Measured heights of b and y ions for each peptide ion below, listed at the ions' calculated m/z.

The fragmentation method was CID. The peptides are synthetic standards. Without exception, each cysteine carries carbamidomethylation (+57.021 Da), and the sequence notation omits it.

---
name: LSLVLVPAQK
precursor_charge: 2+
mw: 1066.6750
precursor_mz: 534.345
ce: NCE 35
peak_mz: [201.123,271.668,275.171,314.207,328.211,346.208,377.745,413.276,434.287,443.261,477.803,526.360,542.330,625.428,655.414,722.481,754.482,793.518,867.566,921.577,954.598]
i: [4,1,1,11,1,2,1,43,21,100,2,36,57,63,97,1,33,1,14,6,2]
label: ["b2","y5²⁺","y2","b3","y6²⁺","y3","y7²⁺","b4","y8²⁺","y4","y9²⁺","b5","y5","b6","y6","b7","y7","b8","y8","b9","y9"]

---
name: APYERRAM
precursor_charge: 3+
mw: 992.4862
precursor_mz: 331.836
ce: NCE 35
peak_mz: [150.058,169.097,189.102,267.152,331.674,332.160,377.197,413.205,422.725,461.203,461.732,533.298,825.404]
i: [1,4,1,2,1,1,1,59,4,1,100,1,1]
label: ["y1","b2","y3²⁺","y4²⁺","y5²⁺","b3","y3","y6²⁺","b7²⁺","b4","y7²⁺","y4","y6"]

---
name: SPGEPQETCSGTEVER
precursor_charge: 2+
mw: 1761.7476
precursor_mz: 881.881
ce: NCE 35
peak_mz: [304.162,371.156,403.230,468.209,469.206,519.730,532.273,584.251,596.267,633.320,648.280,690.342,696.807,725.310,761.328,777.374,789.839,826.358,838.365,937.404,986.388,1038.452,1073.420,1130.442,1167.495,1231.490,1295.553,1360.532,1392.606,1459.601,1521.649,1578.670,1588.643,1675.723]
i: [2,15,4,1,1,1,3,1,2,3,1,10,100,5,2,13,8,2,12,18,2,26,1,1,18,2,4,2,87,2,1,4,3,1]
label: ["y2","b4","y3","b5","y8²⁺","y9²⁺","y4","y10²⁺","b6","y5","y11²⁺","y6","y12²⁺","b7","y13²⁺","y7","y14²⁺","b8","y15²⁺","y8","b9","y9","b10","b11","y10","b12","y11","b13","y12","b14","y13","y14","b15","y15"]

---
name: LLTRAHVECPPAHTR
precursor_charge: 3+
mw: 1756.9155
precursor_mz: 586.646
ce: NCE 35
peak_mz: [175.119,207.116,227.175,242.635,242.666,276.167,278.184,291.161,328.223,339.688,346.714,396.248,413.226,419.703,460.769,484.224,484.263,484.324,533.759,540.785,555.361,581.315,602.288,637.807,637.837,673.356,678.368,692.420,741.885,766.381,791.489,792.409,822.923,838.399,920.531,967.441,1066.510,1080.562,1274.606,1274.667,1345.704]
i: [2,1,3,1,1,3,1,6,1,48,19,24,7,15,30,14,14,14,20,100,12,89,2,2,2,2,85,31,2,36,13,13,5,27,13,12,2,11,1,1,1]
label: ["y1","y3²⁺","b2","y4²⁺","b4²⁺","y2","b5²⁺","y5²⁺","b3","y6²⁺","b6²⁺","b7²⁺","y3","y7²⁺","b8²⁺","y8²⁺","y4","b4","y9²⁺","b9²⁺","b5","y5","y10²⁺","y11²⁺","b11²⁺","b12²⁺","y6","b6","b13²⁺","y13²⁺","b7","b14²⁺","y14²⁺","y7","b8","y8","y9","b9","y11","b11","b12"]

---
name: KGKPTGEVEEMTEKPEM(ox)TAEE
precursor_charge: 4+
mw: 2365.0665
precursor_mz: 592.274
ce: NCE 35
peak_mz: [171.445,186.124,190.452,206.139,233.466,266.489,277.103,285.174,314.219,348.140,352.517,399.229,411.271,449.188,463.751,472.894,475.710,512.319,515.592,528.272,540.232,547.943,569.341,590.957,593.792,596.223,639.969,644.316,656.276,673.652,697.331,698.383,708.837,725.266,727.657,772.885,785.318,797.452,821.411,822.319,885.933,899.374,926.494,950.414,959.450,978.408,1009.974,1045.493,1055.537,1079.456,1119.493,1180.504,1186.577,1311.544]
i: [1,1,1,1,1,1,8,1,1,1,1,1,1,3,1,1,1,3,5,5,1,1,2,1,1,1,4,4,1,22,100,58,18,2,2,2,1,1,1,4,1,1,1,1,1,1,1,1,1,1,1,1,1,1]
label: ["b5³⁺","b2","b6³⁺","b4²⁺","b7³⁺","b8³⁺","y2","b6²⁺","b3","y3","b10³⁺","b8²⁺","b4","y4","b9²⁺","b13³⁺","y8²⁺","b5","b14³⁺","b10²⁺","y9²⁺","b15³⁺","b6","b16³⁺","b11²⁺","y5","b17³⁺","b12²⁺","y11²⁺","b18³⁺","b19³⁺","b7","b13²⁺","y6","y19³⁺","b14²⁺","y13²⁺","b8","b15²⁺","y7","b16²⁺","y15²⁺","b9","y8","b17²⁺","y17²⁺","b18²⁺","b19²⁺","b10","y9","y20²⁺","y10","b11","y11"]

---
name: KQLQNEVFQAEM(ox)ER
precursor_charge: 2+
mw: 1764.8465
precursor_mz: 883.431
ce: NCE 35
peak_mz: [257.161,304.162,370.245,451.197,494.267,498.303,558.296,580.240,612.346,651.277,698.812,731.853,741.389,755.354,779.335,796.375,819.383,840.457,926.404,987.526,1025.472,1115.584,1154.515,1186.621,1268.558,1315.664,1396.616,1462.699,1509.700,1591.742,1637.759]
i: [2,2,8,13,1,5,1,17,6,45,4,1,12,3,43,1,18,32,100,20,53,20,27,13,40,22,20,2,44,8,5]
label: ["b2","y2","b3","y3","b8²⁺","b4","b9²⁺","y4","b5","y5","y11²⁺","b12²⁺","b6","y12²⁺","y6","b13²⁺","y13²⁺","b7","y7","b8","y8","b9","y9","b10","y10","b11","y11","b12","y12","b13","y13"]

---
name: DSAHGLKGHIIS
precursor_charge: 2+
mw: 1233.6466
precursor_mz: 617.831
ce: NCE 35
peak_mz: [203.066,219.134,274.103,291.138,332.218,355.185,384.242,411.162,412.753,452.225,468.184,469.277,481.283,508.767,516.801,560.317,565.309,581.268,654.393,709.363,766.384,767.477,824.499,903.443,961.558,1016.527,1032.595,1119.627,1129.611]
i: [1,1,1,1,1,1,1,6,1,4,4,2,8,40,4,41,100,6,3,2,1,2,8,4,1,4,1,1,1]
label: ["b2","y2","b3","b6²⁺","y3","b7²⁺","y7²⁺","b4","y8²⁺","b9²⁺","b5","y4","y9²⁺","b10²⁺","y10²⁺","y11²⁺","b11²⁺","b6","y6","b7","b8","y7","y8","b9","y9","b10","y10","y11","b11"]

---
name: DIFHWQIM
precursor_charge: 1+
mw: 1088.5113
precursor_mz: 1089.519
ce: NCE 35
peak_mz: [376.187,391.201,513.246,577.280,699.325,714.339,827.383,861.408,940.468,974.492]
i: [1,1,21,2,42,13,79,9,100,5]
label: ["b3","y3","b4","y4","b5","y5","b6","y6","b7","y7"]

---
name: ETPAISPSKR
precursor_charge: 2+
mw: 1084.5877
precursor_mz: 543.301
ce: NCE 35
peak_mz: [175.119,231.098,287.669,303.214,328.150,344.211,379.730,390.246,399.187,428.256,478.780,487.299,512.271,574.331,599.304,687.415,758.452,783.388,855.505,911.483]
i: [1,1,1,1,1,1,1,1,2,100,6,6,4,17,1,6,2,1,8,1]
label: ["y1","b2","y5²⁺","y2","b3","y6²⁺","y7²⁺","y3","b4","y8²⁺","y9²⁺","y4","b5","y5","b6","y6","y7","b8","y8","b9"]

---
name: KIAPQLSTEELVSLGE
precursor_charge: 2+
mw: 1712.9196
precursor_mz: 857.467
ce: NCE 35
peak_mz: [242.186,313.223,318.166,405.198,410.276,420.253,504.266,538.335,549.295,605.838,617.350,651.419,655.372,698.888,738.451,746.393,755.430,783.940,839.499,875.436,968.541,976.483,1063.515,1097.584,1176.599,1210.668,1304.658,1309.736,1396.768,1401.711,1472.748,1509.852,1566.874,1585.832]
i: [1,5,5,18,2,1,8,4,1,5,4,11,11,13,9,58,35,66,100,2,6,3,4,7,2,12,1,72,12,14,3,1,1,1]
label: ["b2","b3","y3","y4","b4","b8²⁺","y5","b5","b10²⁺","b11²⁺","y6","b6","b12²⁺","b13²⁺","b7","y7","b14²⁺","b15²⁺","b8","y8","b9","y9","y10","b10","y11","b11","y12","b12","b13","y13","y14","b14","b15","y15"]

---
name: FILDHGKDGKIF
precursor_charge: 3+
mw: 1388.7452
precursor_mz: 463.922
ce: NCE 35
peak_mz: [166.086,204.136,261.160,279.170,290.160,342.179,354.208,374.244,382.719,406.227,407.265,451.248,464.287,489.271,492.251,508.762,556.298,565.304,579.314,612.840,621.846,626.330,683.351,707.409,764.430,811.446,901.489,926.473,983.495,1016.516]
i: [1,1,6,1,1,1,1,1,1,1,1,6,1,1,1,3,7,100,1,2,5,1,1,1,1,1,1,1,1,1]
label: ["y1","y3²⁺","b2","y2","y5²⁺","b6²⁺","y6²⁺","b3","y7²⁺","b7²⁺","y3","y8²⁺","y4","b4","b9²⁺","y9²⁺","b10²⁺","y10²⁺","y5","b11²⁺","y11²⁺","b5","b6","y6","y7","b7","y8","b8","b9","y9"]

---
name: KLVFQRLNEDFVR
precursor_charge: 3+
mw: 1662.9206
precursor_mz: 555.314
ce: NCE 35
peak_mz: [171.131,175.119,211.132,242.186,274.187,341.255,386.745,390.188,421.256,443.287,488.323,500.309,524.780,536.283,564.830,588.810,616.382,622.343,662.344,665.325,695.878,711.878,745.412,768.420,772.483,779.368,885.567,892.452,999.610,1048.553,1128.652,1243.679]
i: [1,2,1,1,1,1,1,1,8,3,1,2,3,4,1,5,1,7,32,1,3,93,8,100,1,1,2,1,2,1,1,1]
label: ["b3²⁺","y1","y3²⁺","b2","y2","b3","b6²⁺","y6²⁺","y3","b7²⁺","b4","b8²⁺","y8²⁺","y4","b9²⁺","y9²⁺","b5","b10²⁺","y10²⁺","y5","b11²⁺","y11²⁺","b12²⁺","y12²⁺","b6","y6","b7","y7","b8","y8","b9","b10"]